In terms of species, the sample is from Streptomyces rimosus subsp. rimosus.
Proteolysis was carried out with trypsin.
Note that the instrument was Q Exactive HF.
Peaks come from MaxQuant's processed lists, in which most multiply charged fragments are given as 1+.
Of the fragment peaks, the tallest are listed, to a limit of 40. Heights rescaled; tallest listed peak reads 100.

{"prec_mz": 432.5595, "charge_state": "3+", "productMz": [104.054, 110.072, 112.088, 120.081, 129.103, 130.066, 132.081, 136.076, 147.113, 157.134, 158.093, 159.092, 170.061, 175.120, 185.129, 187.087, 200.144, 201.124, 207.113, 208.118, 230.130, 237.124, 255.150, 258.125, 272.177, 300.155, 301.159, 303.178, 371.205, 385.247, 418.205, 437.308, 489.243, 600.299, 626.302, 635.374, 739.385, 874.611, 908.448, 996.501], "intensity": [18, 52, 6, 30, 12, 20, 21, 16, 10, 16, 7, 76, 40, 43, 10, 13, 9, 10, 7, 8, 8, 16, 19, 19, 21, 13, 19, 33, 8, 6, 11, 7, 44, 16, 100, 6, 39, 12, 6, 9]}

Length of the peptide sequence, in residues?
Its length is 11 residues.

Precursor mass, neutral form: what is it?
Multiplying (m/z − 1.00728) by 3 gives a neutral mass of 1294.657 Da.

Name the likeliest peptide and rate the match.
WLAWLHADGAR [confident, 99%]

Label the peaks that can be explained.
626.30: y6, 159.09: W immonium, 110.07: H immonium, 489.24: y5, 175.12: y1, 739.39: y7, 303.18: y3, 272.18: a2, 258.13: AW internal, 157.13: LA-28 internal, 418.21: y4, 185.13: LA internal, 996.50: y9, 230.13: AW-28 internal, 371.21: b3, 158.09: y1-17, 112.09: R-17 immonium

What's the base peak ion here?
Peak m/z 626.302 -> y6: the last 6 residues (HADGAR), charge 1+.

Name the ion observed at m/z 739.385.
That's y7 at m/z 739.385, in other words the last 7 residues (LHADGAR), charge 1+.

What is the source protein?
Uncharacterized protein (SRIMR7_36810, A0ABY3ZBN4), residues 218 to 228.

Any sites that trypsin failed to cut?
None.